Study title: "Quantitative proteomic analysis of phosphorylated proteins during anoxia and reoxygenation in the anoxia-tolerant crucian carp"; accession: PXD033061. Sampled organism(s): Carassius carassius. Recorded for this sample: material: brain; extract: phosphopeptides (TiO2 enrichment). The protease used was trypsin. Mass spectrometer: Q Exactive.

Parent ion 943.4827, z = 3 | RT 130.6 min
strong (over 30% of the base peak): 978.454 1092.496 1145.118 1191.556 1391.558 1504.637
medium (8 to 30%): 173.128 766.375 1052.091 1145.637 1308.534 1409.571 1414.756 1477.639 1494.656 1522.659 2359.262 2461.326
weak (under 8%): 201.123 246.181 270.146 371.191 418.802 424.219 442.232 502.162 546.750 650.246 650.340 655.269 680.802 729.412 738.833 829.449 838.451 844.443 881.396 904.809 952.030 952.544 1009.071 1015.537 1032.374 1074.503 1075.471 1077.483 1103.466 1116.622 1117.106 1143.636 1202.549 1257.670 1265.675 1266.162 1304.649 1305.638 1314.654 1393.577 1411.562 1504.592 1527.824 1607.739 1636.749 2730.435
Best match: SLS[Phospho]TAGESLYLVLGVDKNTAPEDIKK [leaning, 80%] or SLST[Phospho]AGESLYLVLGVDKNTAPEDIKK [doubtful, 20%]
From protein: DnaJ homolog subfamily C member 5 (dnajc5ab, A0A6P6P559)
Position in protein: 9-34
Assigned peaks, taking the likeliest candidate: 729.41 is y6, 1015.54 is y9, 1143.64 is y10, 1414.76 is y13, 1527.82 is y14, 952.03 is y17++, 1052.09 is y19++, 1116.62 is y20++, 1145.12 is y21++, 2461.33 is y23, 1314.65 is y24++, 201.12 is b2, 1202.55 is b11, 1265.68 is y24-H3PO4++, 1305.64 is y24-H2O++, 270.15 is b3-H3PO4, 371.19 is b4-H3PO4, 442.23 is b5-H3PO4, 173.13 is a2